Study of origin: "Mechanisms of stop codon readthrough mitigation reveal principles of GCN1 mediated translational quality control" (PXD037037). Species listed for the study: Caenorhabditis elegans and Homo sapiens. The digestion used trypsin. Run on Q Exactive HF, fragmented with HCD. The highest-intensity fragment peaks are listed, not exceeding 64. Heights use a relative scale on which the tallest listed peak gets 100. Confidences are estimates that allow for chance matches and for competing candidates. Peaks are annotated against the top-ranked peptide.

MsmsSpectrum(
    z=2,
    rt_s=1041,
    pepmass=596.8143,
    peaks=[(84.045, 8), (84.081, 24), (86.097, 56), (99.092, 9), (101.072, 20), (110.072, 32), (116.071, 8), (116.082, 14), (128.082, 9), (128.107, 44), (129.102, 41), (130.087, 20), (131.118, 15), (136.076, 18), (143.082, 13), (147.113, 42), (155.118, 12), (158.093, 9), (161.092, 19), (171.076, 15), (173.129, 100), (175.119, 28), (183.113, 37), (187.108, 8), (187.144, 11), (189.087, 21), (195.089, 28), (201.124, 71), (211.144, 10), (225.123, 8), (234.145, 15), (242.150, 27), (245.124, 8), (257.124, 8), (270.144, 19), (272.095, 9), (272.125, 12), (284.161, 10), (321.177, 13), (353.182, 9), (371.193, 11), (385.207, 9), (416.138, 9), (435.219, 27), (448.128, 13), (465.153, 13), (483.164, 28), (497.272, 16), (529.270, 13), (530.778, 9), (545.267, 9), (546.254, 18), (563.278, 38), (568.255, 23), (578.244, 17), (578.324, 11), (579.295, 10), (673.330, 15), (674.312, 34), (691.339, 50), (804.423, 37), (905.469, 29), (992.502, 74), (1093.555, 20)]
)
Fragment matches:
147.11  y1
234.15  y2
321.18  y3
435.22  y4
563.28  y5
691.34  y6
804.42  y7
905.47  y8
992.50  y9
1093.56  y10
201.12  b2
129.10  y1-H2O
130.09  y1-NH3
545.27  y5-H2O
546.25  y5-NH3
673.33  y6-H2O
674.31  y6-NH3
183.11  b2-H2O
270.14  b3-H2O
371.19  b4-H2O
173.13  a2
161.09  int(TS-CO)
171.08  int(TS-H2O)
189.09  int(TS)
242.15  int(LQ)
257.12  int(QQ)
84.05  imm(Q-NH3)
84.08  imm(K-NH3)
86.10  imm(L/I)
101.07  imm(Q)
Candidate peptides:
1. VTSTLQQNSSK [high]
Modified residues: none
Elemental formula: C48H85N15O20
Precursor error: +3.8 ppm
Explained intensity: 65%
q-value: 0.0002
Source protein: Mitochondrial proton/calcium exchanger protein (letm-1, Q9XVM0)
Precursor neutral mass: 1191.614 Da